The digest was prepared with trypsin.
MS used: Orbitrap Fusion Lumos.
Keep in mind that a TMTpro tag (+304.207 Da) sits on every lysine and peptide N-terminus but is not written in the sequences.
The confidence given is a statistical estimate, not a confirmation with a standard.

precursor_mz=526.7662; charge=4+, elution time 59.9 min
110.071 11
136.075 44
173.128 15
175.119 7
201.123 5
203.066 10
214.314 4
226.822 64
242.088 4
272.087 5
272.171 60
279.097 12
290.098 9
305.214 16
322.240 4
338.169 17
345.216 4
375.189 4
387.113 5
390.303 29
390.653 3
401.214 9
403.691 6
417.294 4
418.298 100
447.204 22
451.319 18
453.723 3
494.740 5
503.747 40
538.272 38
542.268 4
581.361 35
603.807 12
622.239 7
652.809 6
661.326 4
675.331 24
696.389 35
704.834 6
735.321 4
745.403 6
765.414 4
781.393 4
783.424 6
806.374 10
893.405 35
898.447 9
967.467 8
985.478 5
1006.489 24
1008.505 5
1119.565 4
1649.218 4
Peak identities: {"y1": 175.119, "y2": 272.171, "y3": 401.214, "y4": 538.272, "y5": 675.331, "y5++": 338.169, "y6": 806.374, "y6++": 403.691, "y7": 893.405, "y7++": 447.204, "y8": 1006.489, "y8++": 503.747, "y9": 1119.565, "y10++": 603.807, "y12++": 704.834, "b1": 418.298, "b2": 581.361, "b3": 696.389, "b4": 783.424, "b5": 898.447, "b6": 985.478, "y8-H2O++": 494.740, "y11-NH3++": 652.809, "b4-H2O": 765.414, "b6-H2O": 967.467, "a1": 390.303, "int SI-CO": 173.128, "int SI": 201.123, "int DS": 203.066, "int SDS-H2O": 272.087, "int YD": 279.097, "int SDS": 290.098, "imm H": 110.071, "imm Y": 136.075, "tag ion": 305.214}
Match: IYDSDSILSMHHEPR - 99%
Chemical formula: C85[13C]7H143N23[15N]2O29S
Calculated monoisotopic mass: 2103.0380 Da
Mass error: -1.1 ppm
Explained intensity: 82%
Bond coverage: 14 of 14
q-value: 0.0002
Observed mass: 2103.036 Da
Stretches of unproven order: none